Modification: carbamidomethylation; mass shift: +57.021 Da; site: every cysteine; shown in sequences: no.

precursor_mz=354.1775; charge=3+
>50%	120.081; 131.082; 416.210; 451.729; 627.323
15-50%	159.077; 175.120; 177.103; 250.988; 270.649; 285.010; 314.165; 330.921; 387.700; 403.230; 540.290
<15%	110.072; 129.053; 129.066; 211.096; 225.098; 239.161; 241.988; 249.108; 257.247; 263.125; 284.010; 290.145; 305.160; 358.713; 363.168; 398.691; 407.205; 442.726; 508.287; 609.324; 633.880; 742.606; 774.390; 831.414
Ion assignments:
| m/z | ion |
|---|---|
| 110.072 | H immonium |
| 120.081 | F immonium |
| 129.066 | int. AG |
| 131.082 | a2 |
| 159.077 | b2 |
| 175.120 | y1 |
| 225.098 | int. SH |
| 270.649 | y4^2 |
| 290.145 | y2 |
| 305.160 | y5-H2O^2 |
| 314.165 | y5^2 |
| 363.168 | int. AGFS |
| 387.700 | y6^2 |
| 403.230 | y3 |
| 407.205 | y7-H2O^2 |
| 416.210 | y7^2 |
| 442.726 | y8-H2O^2 |
| 451.729 | y8^2 |
| 540.290 | y4 |
| 627.323 | y5 |
| 774.390 | y6 |
| 831.414 | y7 |
Proposed sequence: SAAGFSHLDR - 0.99
Modified residues: none | Chemical formula: C45H69N15O15 | Calculated monoisotopic mass: 1059.5098 Da | Precursor error: +0.9 ppm | Share of listed intensity explained: 78% | Backbone bonds with an ion: 8 of 9 | Species: Homo sapiens | Neutral mass: 1059.511 Da | Residues whose order the peaks leave open: S1-A2

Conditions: The biological material was derived from Homo sapiens. Peptide fragmentation: HCD.